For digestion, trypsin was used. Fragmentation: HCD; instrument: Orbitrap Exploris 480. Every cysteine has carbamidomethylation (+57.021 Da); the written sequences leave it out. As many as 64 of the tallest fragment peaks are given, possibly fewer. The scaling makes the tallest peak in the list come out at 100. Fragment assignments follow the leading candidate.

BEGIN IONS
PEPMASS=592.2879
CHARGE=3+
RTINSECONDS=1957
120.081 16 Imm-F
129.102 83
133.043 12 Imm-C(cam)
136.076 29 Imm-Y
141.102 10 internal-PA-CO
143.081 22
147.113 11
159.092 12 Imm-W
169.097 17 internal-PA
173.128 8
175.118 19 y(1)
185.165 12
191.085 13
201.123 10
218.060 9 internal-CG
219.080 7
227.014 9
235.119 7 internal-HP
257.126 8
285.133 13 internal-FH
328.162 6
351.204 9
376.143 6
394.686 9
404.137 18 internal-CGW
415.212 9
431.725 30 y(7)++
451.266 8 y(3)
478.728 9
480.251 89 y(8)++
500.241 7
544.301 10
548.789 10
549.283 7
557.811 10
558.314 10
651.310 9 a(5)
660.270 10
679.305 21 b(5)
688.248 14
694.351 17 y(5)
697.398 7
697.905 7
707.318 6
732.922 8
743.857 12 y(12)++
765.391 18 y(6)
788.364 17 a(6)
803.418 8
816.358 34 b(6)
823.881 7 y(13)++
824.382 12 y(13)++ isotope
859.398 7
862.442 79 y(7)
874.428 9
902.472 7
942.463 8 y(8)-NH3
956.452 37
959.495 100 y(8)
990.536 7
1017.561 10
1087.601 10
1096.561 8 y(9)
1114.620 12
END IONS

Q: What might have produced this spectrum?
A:
1. KCGWFHPPANEIYR: very strong, 99%

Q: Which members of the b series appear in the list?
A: b5 and b6.